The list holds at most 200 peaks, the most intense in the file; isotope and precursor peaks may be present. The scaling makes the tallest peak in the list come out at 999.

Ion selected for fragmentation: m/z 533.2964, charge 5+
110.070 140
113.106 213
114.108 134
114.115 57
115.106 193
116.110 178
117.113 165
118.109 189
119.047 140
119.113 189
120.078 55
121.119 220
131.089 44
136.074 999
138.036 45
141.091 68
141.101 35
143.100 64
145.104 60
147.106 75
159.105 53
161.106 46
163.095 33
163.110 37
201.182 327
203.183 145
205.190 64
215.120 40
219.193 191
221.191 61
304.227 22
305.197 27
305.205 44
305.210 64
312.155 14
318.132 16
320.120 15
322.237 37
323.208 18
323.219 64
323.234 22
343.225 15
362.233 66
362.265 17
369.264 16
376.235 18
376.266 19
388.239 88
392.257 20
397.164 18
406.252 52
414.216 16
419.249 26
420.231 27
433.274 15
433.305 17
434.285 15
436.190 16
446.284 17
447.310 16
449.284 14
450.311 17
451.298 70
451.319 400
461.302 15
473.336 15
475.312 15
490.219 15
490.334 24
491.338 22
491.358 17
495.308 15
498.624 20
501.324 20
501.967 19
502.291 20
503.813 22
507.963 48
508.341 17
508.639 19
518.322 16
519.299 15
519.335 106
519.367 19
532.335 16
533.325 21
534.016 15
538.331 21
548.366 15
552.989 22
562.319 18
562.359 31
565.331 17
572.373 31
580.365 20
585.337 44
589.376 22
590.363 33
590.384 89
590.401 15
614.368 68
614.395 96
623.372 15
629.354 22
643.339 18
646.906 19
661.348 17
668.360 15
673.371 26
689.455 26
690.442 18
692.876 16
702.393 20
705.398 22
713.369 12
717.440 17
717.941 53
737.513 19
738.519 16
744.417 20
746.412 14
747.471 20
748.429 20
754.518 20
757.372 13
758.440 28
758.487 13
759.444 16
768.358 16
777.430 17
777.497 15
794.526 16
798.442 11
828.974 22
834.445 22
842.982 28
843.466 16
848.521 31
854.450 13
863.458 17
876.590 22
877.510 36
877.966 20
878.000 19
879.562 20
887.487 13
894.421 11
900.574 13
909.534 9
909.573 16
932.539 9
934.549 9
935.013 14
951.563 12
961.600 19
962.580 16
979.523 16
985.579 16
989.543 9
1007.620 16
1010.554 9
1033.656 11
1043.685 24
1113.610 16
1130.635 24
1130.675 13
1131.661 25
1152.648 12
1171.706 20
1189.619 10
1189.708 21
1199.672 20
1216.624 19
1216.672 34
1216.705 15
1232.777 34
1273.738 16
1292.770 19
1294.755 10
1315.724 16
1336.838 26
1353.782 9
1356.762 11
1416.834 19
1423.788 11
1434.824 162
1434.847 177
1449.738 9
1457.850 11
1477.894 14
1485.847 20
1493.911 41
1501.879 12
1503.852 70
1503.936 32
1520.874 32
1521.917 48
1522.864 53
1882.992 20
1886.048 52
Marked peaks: [(451.319, "y1"), (614.395, "y2"), (737.513, "b1"), (369.264, "b1 2+"), (447.310, "b2 2+"), (1232.777, "b5"), (1434.847, "b7"), (717.941, "b7 2+"), (1521.917, "b8"), (507.963, "b8 3+"), (842.982, "b9 2+"), (562.319, "b9 3+"), (1886.048, "b11"), (629.354, "b11 3+"), (434.285, "y1-NH3"), (876.590, "b2-NH3"), (1416.834, "b7-H2O"), (1503.852, "b8-H2O"), (877.966, "b10-NH3 2+"), (935.013, "b11-NH3 2+"), (136.074, "imm(Y)"), (113.106, "tag reporter"), (114.108, "tag reporter"), (114.115, "tag reporter"), (115.106, "tag reporter"), (116.110, "tag reporter"), (117.113, "tag reporter"), (118.109, "tag reporter"), (119.113, "tag reporter"), (121.119, "tag reporter"), (738.519, "b1 M+1")]
Possible identities:
1. (+304.21)-K(+304.21)RPLESDSYSNYYK(+304.21) [fairly confident, 90%]
Molecular formula: C99[13C]21H188N29[15N]3O35; Precursor error: -2.8 ppm; Bond coverage: 9 of 13; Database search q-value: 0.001

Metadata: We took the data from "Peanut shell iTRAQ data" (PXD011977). Source species: Arachis hypogaea. Experimental condition: run type: fraction series; material: shell; extract: high-pH reversed-phase peptide fraction; itraq channels: mixed treatment conditions. Digestion was done with trypsin. Acquisition instrument: TripleTOF 5600.